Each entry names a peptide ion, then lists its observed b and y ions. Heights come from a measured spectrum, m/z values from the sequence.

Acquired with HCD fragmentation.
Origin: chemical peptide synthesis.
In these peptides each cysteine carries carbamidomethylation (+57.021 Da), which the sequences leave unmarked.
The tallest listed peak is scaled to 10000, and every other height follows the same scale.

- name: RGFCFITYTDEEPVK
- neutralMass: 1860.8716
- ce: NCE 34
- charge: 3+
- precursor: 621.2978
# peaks
147.113,2578 <y1>;214.130,108 <b2>;246.181,630 <y2>;261.118,723 <b4^2>;334.652,197 <b5^2>
343.234,6812 <y3>;361.198,680 <b3>;391.194,203 <b6^2>;441.718,2452 <b7^2>;472.277,1223 <y4>
521.229,7432 <b4>;601.319,2144 <y5>;668.297,10000 <b5>;716.346,3164 <y6>;781.381,3618 <b6>
817.394,6406 <y7>;882.429,2627 <b7>;980.457,3511 <y8>;1045.492,660 <b8>;1081.505,5103 <y9>
1194.589,196 <y10>
//

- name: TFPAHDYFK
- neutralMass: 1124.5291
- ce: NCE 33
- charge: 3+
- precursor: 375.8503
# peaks
147.113,10000 <y1>;249.123,1963 <b2>;294.181,4495 <y2>;355.169,3953 <y5^2>;390.687,626 <y6^2>
439.214,1115 <y7^2>;457.245,3665 <y3>;572.271,3677 <y4>;709.330,3528 <y5>;780.367,3445 <y6>
//

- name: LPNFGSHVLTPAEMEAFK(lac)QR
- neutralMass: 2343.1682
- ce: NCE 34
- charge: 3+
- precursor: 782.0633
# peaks
175.119,6675 <y1>;211.144,2028 <b2>;303.178,1622 <y2>;325.187,1225 <b3>;377.188,2974 <b7^2>
426.722,2839 <b8^2>;503.294,2793 <y3>;639.811,1666 <y10^2>;650.362,5854 <y4>;690.335,842 <y11^2>
721.399,8018 <y5>;753.368,3425 <b7>;796.411,1046 <y13^2>;850.442,7046 <y6>;852.436,5283 <b8>
965.520,2017 <b9>;981.482,6685 <y7>;1066.568,2964 <b10>;1110.525,4536 <y8>;1181.562,3293 <y9>
1234.658,848 <b12>;1278.615,10000 <y10>;1379.662,1633 <y11>;1492.746,1530 <y12>
//